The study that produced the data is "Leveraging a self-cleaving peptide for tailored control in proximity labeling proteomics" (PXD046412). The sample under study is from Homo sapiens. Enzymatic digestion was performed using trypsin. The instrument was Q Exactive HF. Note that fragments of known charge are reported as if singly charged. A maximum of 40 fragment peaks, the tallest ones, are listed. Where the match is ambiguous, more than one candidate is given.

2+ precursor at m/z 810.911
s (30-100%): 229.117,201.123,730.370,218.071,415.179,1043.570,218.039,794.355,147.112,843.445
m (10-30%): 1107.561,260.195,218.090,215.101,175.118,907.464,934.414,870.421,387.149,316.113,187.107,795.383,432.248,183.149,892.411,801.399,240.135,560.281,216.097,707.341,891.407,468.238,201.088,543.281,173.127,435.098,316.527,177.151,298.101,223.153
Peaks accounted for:
| m/z | ion |
|---|---|
| 147.11 | y1 +K |
| 260.20 | y2 +L |
| 432.25 | y4 +GD |
| 707.34 | y6 +M(ox)Q |
| 907.46 | y8 +LS |
| 1107.56 | y10 +SL |
| 229.12 | b2 +VE |
| 415.18 | b4 +AD |
| 543.28 | y5-NH3 |
| 730.37 | y7-CH4SO |
| 1043.57 | y10-CH4SO |
| 201.12 | a2 |
| 298.10 | int(EAD-H2O) |
| 316.11 | int(EAD) |
Top candidate: VEADVSLLSM(ox)QGDLK [0.99]
Mods: oxidation on M10; Elemental formula: C68H117N17O26S; Monoisotopic mass: 1619.8076 Da; Intensity explained: 48%; Bonds covered: 8 of 14